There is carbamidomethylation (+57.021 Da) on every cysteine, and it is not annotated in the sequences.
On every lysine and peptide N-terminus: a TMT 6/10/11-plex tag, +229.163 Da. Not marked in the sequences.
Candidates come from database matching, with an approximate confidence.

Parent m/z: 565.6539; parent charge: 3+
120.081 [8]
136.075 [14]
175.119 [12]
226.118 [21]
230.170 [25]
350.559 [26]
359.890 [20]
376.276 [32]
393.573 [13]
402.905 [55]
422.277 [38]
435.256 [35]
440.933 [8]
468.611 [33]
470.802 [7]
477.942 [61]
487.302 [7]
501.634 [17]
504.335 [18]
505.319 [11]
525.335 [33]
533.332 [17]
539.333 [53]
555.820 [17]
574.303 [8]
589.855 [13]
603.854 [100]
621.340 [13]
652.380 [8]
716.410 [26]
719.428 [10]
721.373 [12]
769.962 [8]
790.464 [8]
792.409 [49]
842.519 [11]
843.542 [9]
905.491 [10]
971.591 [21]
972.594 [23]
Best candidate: QDTFALASQQK (99%)
Mods: only the fixed ones | Monoisotopic mass: 1693.9405 Da | Intensity explained: 20% | Bond coverage: 7 of 10 | Protein: acetyl-CoA C-acetyltransferase (ACAA1, A0ABI7WP29) | Residues: 201-211 | Precursor neutral mass: 1693.940 Da | Order not fixed by the main ion series: Q1-T3, S8-Q9
Labelled peaks: 120.081 imm F | 230.170 tag ion | 376.276 y1 | 504.335 y2 | 574.303 b3 | 719.428 y4 | 721.373 b4 | 790.464 y5 | 792.409 b5 | 905.491 b6

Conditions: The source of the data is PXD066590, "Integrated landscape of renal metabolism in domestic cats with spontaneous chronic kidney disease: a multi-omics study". Taxonomy: Felis catus. Sample conditions: material: kidney medulla. Digestion protease: trypsin. Which instrument? Orbitrap Fusion Lumos.